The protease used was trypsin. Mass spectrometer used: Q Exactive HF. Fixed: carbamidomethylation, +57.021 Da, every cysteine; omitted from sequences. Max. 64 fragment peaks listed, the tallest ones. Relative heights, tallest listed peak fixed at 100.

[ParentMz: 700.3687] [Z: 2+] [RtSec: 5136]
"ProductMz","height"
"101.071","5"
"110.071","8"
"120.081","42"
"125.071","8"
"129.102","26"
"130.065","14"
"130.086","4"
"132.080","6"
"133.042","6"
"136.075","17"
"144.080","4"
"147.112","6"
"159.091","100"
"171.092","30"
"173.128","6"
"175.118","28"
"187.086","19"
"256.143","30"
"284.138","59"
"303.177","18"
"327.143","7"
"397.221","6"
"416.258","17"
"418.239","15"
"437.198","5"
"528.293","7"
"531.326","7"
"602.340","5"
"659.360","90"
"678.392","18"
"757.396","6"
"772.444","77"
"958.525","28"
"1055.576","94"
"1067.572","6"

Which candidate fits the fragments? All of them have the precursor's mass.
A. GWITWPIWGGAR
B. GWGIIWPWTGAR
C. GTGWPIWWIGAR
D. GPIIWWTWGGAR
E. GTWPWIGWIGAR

GTWPWIGWIGAR, labeled E. Matched b and y ions stand at 3 for A, 2 for B, 4 for C, 2 for D and 9 for E.

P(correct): 99%
Identified fragments: 159.091 (imm. W), 1055.576 (y(9)), 659.360 (y(6)), 772.444 (y(7)), 284.138 (int(WP)), 256.143 (int(WP-CO)), 958.525 (y(8)), 175.118 (y(1)), 303.177 (y(3)), 416.258 (y(4)), 327.143 (b(3)-H2O), 528.293 (y(9) 2+), 397.221 (int(PWI)), 602.340 (y(5))